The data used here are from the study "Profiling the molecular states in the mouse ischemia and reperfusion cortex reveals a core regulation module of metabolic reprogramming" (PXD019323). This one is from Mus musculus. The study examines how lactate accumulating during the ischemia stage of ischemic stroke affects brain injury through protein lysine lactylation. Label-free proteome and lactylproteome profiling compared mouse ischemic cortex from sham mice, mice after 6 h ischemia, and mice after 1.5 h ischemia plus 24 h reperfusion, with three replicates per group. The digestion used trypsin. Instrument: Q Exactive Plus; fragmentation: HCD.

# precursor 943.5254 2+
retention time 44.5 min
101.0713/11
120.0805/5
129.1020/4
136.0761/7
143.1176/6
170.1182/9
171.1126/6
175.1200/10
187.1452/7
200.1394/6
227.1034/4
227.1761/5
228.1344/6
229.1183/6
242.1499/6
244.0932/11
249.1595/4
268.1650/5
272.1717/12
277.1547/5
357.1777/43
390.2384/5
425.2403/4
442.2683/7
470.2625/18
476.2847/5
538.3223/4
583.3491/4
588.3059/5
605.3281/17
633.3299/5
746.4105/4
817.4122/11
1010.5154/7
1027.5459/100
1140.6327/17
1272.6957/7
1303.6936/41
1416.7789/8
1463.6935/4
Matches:
  LDQLIYIPLPDEK(+86.04)SR, probability 0.90
Modified residues: hydroxyisobutyrylation on K13
Cleavages seen: 10 of 14
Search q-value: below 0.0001
Protein: Transitional endoplasmic reticulum ATPase (Vcp, Q01853)
Organism: Mus musculus
Fragment assignments: imm Q at 101.0713; imm Y at 136.0761; y1+ at 175.1200; int LI at 227.1761; b2+ at 229.1183; int QL at 242.1499; int DQ at 244.0932; int IY-CO at 249.1595; int IY at 277.1547; b3+ at 357.1777; int LIY at 390.2384; a4+ at 442.2683; b4+ at 470.2625; y3+ at 476.2847; b5+ at 583.3491; y4-NH3+ at 588.3059; y4+ at 605.3281; b6+ at 746.4105; y6+ at 817.4122; y8-NH3+ at 1010.5154; y8+ at 1027.5459; y9+ at 1140.6327; y10+ at 1303.6936; y11+ at 1416.7789